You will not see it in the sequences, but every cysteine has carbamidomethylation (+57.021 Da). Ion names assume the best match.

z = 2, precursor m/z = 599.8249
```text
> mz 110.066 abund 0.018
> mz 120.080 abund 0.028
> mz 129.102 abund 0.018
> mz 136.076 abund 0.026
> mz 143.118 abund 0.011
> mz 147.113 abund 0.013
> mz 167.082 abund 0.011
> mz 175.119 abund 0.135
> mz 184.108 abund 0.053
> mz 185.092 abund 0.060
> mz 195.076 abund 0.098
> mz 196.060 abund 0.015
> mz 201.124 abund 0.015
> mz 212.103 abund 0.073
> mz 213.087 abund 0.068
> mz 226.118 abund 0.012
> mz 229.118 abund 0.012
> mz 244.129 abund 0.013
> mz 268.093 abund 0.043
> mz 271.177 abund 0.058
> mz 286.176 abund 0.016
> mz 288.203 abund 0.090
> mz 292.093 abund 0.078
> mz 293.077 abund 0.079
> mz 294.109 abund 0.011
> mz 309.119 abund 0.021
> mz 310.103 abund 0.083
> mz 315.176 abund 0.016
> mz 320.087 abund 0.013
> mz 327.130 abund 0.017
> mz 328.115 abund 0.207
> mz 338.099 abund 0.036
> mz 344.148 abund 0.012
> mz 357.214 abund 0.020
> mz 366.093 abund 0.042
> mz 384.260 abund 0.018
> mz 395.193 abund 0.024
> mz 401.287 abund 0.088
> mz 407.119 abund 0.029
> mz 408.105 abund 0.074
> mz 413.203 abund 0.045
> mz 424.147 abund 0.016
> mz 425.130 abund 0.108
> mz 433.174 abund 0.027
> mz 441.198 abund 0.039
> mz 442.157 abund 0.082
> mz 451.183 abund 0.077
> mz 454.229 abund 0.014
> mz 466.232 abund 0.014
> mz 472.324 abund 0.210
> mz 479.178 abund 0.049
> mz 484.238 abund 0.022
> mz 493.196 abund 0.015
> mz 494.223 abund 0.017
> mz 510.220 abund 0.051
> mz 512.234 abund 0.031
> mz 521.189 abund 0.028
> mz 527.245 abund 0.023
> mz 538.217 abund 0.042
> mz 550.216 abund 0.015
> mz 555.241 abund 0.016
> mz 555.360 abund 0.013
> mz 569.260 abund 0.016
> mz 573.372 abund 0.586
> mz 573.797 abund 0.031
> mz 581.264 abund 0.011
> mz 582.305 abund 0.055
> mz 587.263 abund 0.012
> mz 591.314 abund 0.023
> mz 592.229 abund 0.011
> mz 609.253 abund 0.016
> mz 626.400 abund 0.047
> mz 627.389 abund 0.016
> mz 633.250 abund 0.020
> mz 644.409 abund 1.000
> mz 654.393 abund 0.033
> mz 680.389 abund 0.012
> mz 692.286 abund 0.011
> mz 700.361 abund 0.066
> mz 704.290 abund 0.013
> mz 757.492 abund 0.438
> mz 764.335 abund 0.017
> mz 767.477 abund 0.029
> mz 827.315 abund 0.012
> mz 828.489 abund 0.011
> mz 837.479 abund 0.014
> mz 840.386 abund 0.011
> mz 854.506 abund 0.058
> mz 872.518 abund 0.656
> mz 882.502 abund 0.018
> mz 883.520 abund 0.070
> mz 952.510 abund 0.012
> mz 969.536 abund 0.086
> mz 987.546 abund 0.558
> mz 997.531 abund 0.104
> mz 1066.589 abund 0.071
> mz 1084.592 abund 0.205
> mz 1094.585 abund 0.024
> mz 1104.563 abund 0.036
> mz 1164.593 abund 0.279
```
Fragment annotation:
644.409	y6
872.518	y8
573.372	y5
987.546	y9
757.492	y7
472.324	y4
328.115	int. PDD
1084.592	y10
175.119	y1
425.130	b4-NH3
195.076	b2-NH3
288.203	y2
401.287	y3
969.536	y9-H2O
310.103	b3-NH3
442.157	b4
212.103	b2
1066.589	y10-H2O
213.087	int. PD
185.092	int. PD-CO
854.506	y8-H2O
271.177	y2-NH3
184.108	a2
626.400	y6-H2O
538.217	b5-NH3
441.198	int. PDDL
512.234	int. PDDLA
591.314	precursor-NH3²⁺
527.245	a5
309.119	b3-H2O
357.214	int. LATA
384.260	y3-NH3
327.130	b3
286.176	int. LAT
609.253	b6-NH3
555.241	b5
424.147	b4-H2O
201.124	int. DL-CO
244.129	int. ATA
555.360	y5-H2O
226.118	int. ATA-H2O
344.148	int. DDL
229.118	int. DL
Possible peptides:
  NPDDLATAILR (confidence 0.99)
Modified residues: none; Formula: C51H87N15O18; Precursor mass error: -0.1 ppm; Bond coverage: 10 of 10; Source protein: vesicle-fusing ATPase (g.33292, A0A1B6FUT9); Location: 6-16; Observed mass: 1197.635 Da; Stretches of unproven order: none

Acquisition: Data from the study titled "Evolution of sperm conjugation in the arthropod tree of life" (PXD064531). The sample: organism: Cuerna striata; material: spermatostyles (pooled from several males); extract: SDS-PAGE gel slice, in-gel tryptic digest; fraction: gel slice 2. enzyme=trypsin. Instrument | Orbitrap Fusion Lumos.